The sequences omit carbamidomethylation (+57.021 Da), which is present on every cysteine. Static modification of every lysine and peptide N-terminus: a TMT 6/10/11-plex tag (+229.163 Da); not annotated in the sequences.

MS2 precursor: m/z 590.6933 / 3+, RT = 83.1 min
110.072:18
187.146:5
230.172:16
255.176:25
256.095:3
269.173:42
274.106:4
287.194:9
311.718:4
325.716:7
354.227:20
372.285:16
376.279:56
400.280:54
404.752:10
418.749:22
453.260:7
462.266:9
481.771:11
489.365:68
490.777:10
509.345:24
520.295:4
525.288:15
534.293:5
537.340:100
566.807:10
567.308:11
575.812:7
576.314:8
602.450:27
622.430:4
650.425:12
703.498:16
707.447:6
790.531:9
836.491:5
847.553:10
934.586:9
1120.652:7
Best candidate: GLHIGESGSTLLK
Confidence: 99%
Modified residues: only the fixed ones | Molecular formula: C73[13C]8H138N18[15N]2O23 | Cleavages seen: 12 of 12 | Protein match: Fatty acid biosynthesis transcriptional regulator (Dhaf_3822, B8FRS8) | Residues: 80-92 | Taxon: Desulfitobacterium hafniense | Order taken from the database: none
Labelled peaks: 110.072 is Imm-H, 230.172 is whole tag, 256.095 is GES-18 internal, 269.173 is b3^2+, 274.106 is GES internal, 287.194 is b1, 325.716 is b4^2+, 354.227 is b5^2+, 372.285 is a2, 376.279 is y1, 400.280 is b2, 418.749 is b6^2+, 453.260 is b7-18^2+, 462.266 is b7^2+, 481.771 is b8-18^2+, 489.365 is y2, 490.777 is b8^2+, 509.345 is a3, 525.288 is b9-18^2+, 534.293 is b9^2+, 537.340 is b3, 575.812 is b10-18^2+, 576.314 is b10-18^2+ M+1, 602.450 is y3, 622.430 is a4, 650.425 is b4, 703.498 is y4, 707.447 is b5, 790.531 is y5, 836.491 is b6, 847.553 is y6, 934.586 is y7, 1120.652 is y9

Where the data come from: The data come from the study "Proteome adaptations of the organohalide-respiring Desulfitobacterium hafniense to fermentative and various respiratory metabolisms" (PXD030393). The sample was taken from Desulfitobacterium hafniense DCB-2. Recorded for this sample: strain: DCB-2; material: cells; extract: OFF-Gel peptide fraction; fraction: 09. The digesting enzyme was trypsin. Instrument: Orbitrap Fusion Lumos; fragmentation: HCD.